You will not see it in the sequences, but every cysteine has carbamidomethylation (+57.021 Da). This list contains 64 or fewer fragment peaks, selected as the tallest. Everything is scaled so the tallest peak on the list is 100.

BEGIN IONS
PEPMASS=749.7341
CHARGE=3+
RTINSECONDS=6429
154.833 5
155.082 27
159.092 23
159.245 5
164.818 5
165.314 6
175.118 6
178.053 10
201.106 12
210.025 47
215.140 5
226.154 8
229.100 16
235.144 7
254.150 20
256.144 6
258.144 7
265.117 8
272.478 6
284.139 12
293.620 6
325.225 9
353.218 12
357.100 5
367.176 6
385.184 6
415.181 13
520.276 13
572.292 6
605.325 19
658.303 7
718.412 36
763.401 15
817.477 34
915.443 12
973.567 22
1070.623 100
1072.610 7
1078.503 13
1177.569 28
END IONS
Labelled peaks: internal-PG (155.082), W immonium (159.092), a2 (201.106), b2 (229.100), internal-VPG (254.150), internal-PW-CO (256.144), y2-H2O (258.144), internal-PW (284.139), internal-VPGV (353.218), b7-NH3²⁺ (385.184), b3 (415.181), internal-KEYV (520.276), y5 (605.325), b6 (658.303), y6 (718.412), y7 (817.477), b8 (915.443), y9 (973.567), y10 (1070.623), b9 (1078.503), b10 (1177.569)
Shortlist:
#1 MPWTAAKEYVPGVVLNSKEK | 99%
Precursor error: +1.6 ppm | Explained intensity: 72% | Backbone bonds with an ion: 10 of 19 | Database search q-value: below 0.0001 | From protein: Uncharacterized protein (LtaPh_2624200, A0A640KK23) | Position in protein: 38-57 | Organism: Leishmania tarentolae | Measured neutral mass: 2246.180 Da | Order taken from the database: M1-P2, T4-A6, K7-E8, G12-V13, N16-K20

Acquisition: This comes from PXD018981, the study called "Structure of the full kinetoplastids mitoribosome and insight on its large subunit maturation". Species in the dataset: Leishmania tarentolae and Trypanosoma cruzi cruzi. The peptides result from digestion with trypsin. The instrument was Q Exactive, and the fragmentation method was HCD.